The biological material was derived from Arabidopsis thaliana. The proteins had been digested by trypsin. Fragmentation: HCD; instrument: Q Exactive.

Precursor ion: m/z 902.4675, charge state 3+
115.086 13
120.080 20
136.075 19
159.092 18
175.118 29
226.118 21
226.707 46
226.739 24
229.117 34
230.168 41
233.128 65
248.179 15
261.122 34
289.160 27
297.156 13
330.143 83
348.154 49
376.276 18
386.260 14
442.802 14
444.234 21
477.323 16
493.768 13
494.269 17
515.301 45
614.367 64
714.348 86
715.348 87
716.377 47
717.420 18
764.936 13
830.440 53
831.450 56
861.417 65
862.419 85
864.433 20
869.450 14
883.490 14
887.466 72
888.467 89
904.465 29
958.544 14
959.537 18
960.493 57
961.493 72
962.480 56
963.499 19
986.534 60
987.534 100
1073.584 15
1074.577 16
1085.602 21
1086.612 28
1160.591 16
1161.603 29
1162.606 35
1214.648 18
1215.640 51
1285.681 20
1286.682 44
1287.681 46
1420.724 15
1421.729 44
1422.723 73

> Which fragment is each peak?
y6 at 714.348 | int PYS-H2O at 330.143 | b7 at 887.466 | y7 at 861.417 | b4 at 614.367 | b8 at 986.534 | y8 at 960.493 | b6 isotope at 831.450 | b6 at 830.440 | int PYS at 348.154 | b3 at 515.301 | cleaved tag at 230.168 | y1 at 175.118 | b9 isotope at 1086.612 | y2 at 289.160 | b9 at 1085.602 | b11 at 1285.681 | imm. F at 120.080 | imm. Y at 136.075 | b10 at 1214.648 | y9 isotope at 1074.577 | y10 at 1160.591 | y12 at 1420.724 | y9 at 1073.584 | a8 at 958.544 | b2 at 386.260 | b7-H2O at 869.450 | int PQA at 297.156

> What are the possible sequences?
(+229.16)-GVEVTN(+0.98)GVVEAPYSIVFPQAENR
ID confidence: good, 95%

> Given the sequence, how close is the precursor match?
The deviation from the calculated m/z of 902.4710 is -3.9 ppm.

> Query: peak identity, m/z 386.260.
The signal at m/z 386.260 is annotated b2: the first 2 residues (GV), charge 1+.